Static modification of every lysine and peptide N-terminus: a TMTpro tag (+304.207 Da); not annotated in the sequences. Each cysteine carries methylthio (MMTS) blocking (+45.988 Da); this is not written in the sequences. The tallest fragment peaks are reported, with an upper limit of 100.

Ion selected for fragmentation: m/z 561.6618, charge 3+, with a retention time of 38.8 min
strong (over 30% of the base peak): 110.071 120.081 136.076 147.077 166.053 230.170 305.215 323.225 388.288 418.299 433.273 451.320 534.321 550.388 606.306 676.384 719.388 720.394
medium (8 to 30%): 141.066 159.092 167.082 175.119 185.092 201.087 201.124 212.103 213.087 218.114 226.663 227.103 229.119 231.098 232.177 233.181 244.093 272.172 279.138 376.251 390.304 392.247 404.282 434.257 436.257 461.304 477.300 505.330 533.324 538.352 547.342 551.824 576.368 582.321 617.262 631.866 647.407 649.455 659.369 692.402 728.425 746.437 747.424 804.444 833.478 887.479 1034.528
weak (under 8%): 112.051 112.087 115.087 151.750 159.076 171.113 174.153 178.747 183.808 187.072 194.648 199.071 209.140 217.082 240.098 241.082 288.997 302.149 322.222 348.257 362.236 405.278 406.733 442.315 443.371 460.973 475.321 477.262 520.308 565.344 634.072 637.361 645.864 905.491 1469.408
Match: IQ[+0.9840]EAGTEVVK, confident
Chemical formula: C62[13C]14H129N13[15N]4O24 | Precursor mass error: -6.6 ppm | Intensity explained: 23%
Peaks accounted for:
451.320	y1
550.388	y2
649.455	y3
418.299	b1
547.342	b2
676.384	b3
747.424	b4
804.444	b5
905.491	b6
1034.528	b7
887.479	b6-H2O
390.304	a1
305.215	tag ion

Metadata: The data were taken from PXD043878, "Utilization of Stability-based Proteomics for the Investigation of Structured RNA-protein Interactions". The sample was taken from Homo sapiens. Conditions of this sample: strain: LNCaP; material: nuclear lysate. Proteolysis: trypsin. Fragmentation by HCD; spectra measured on Orbitrap Exploris 480.